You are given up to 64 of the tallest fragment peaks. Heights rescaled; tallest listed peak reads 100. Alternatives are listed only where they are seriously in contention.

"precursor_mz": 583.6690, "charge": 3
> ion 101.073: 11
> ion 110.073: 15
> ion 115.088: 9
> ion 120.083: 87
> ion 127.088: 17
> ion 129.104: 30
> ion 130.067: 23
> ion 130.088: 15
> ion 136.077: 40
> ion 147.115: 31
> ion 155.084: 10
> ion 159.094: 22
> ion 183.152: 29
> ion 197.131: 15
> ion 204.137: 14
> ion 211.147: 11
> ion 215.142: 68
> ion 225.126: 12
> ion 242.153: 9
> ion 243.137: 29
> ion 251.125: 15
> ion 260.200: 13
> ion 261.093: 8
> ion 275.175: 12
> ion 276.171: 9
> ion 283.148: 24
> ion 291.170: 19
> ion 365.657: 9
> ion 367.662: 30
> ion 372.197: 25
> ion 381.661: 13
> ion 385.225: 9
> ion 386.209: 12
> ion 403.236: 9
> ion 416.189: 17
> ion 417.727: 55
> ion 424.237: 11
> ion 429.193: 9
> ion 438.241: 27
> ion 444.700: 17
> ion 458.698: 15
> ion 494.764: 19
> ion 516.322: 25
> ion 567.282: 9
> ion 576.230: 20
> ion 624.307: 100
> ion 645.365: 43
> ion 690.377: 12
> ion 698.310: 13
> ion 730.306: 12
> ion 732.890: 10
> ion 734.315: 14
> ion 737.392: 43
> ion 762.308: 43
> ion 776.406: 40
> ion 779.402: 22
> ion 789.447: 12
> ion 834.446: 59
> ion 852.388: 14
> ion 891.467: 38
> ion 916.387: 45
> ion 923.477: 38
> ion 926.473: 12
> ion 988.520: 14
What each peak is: y1 +K 147.115, y6 690.377, y7 +V 789.447, b3 +GAI 242.153, b8++ 424.237, y1-H2O 129.104, y1-NH3 130.088, a2 101.073, imm(H) 110.073, imm(F) 120.083
ID: GAIFHIAHLVSVEEVK
Certainty: highly likely
Calculated mass: 1747.9621 Da | Backbone bonds with an ion: 5 of 15 | From protein: Large ribosomal subunit protein uL30 (rpmD, A0AB35G0S4) | Location: 45-60 | Taxon: Leuconostoc gelidum
Likely also present: AGYHM[Oxidation]WPGPLGEFSGK (3+, m/z 583.95): y2 204.137, y3 291.170, b4 429.193, y4 438.241, y5 567.282, b5 576.230, y6 624.307, y7 737.392, b6 762.308, y8 834.446, y9 891.467, b8 916.387, y10 988.520

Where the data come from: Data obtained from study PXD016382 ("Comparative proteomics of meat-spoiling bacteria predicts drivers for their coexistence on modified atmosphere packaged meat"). Experimental condition: material: bacterial cells; medium: meat simulation medium; time: exponential growth phase. Digestion: trypsin. Instrument: Q Exactive HF-X (fragmentation by HCD).